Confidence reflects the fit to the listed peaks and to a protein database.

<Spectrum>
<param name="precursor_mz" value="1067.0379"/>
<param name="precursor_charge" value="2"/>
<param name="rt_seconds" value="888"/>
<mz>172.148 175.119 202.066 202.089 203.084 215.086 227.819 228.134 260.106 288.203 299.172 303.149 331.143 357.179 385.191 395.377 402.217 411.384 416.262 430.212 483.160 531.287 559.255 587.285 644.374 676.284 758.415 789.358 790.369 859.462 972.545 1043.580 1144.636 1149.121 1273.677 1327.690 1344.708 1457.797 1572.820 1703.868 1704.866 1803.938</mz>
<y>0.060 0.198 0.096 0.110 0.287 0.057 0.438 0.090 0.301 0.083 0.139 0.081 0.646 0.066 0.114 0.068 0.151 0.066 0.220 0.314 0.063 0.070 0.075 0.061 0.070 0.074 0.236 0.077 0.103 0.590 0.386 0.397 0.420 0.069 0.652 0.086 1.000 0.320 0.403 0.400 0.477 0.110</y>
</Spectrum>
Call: GAMAVMDIAETAITNLDQIR
P(correct): 0.99
Modified residues: none
Chemical formula: C89H153N25O31S2
Calculated mass: 2132.0606 Da
Precursor mass error: +0.3 ppm
Intensity explained: 83%
Backbone bonds with an ion: 17 of 19
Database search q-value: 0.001
Order not shown by the fragments: G1-M3
Labelled peaks: 175.119 = y(1) +R, 288.203 = y(2) +I, 416.262 = y(3) +Q, 531.287 = y(4) +D, 644.374 = y(5) +L, 758.415 = y(6) +N, 859.462 = y(7) +T, 972.545 = y(8) +I, 1043.580 = y(9) +A, 1144.636 = y(10) +T, 1273.677 = y(11) +E, 1344.708 = y(12) +A, 1457.797 = y(13) +I, 1572.820 = y(14) +D, 1703.868 = y(15) +M, 260.106 = b(3) +GAM, 331.143 = b(4) +A, 430.212 = b(5) +V, 676.284 = b(7) +MD, 789.358 = b(8) +I, 1327.690 = y(12)-NH3, 303.149 = a(4), 402.217 = a(5), 203.084 = int AM, 228.134 = int NL, 357.179 = int LDQ, 1704.866 = y(15) isotope

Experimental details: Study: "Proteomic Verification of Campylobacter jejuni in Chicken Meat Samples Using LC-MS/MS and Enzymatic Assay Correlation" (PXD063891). The sample was obtained from Campylobacter jejuni. Sample conditions: material: bacterial colonies isolated from retail chicken meat; medium: selective agar, microaerobic, 37 °C; extract: whole-cell lysate, in-gel trypsin digest. Proteins were subjected to digestion with trypsin. The measurements were made on Orbitrap Exploris 240.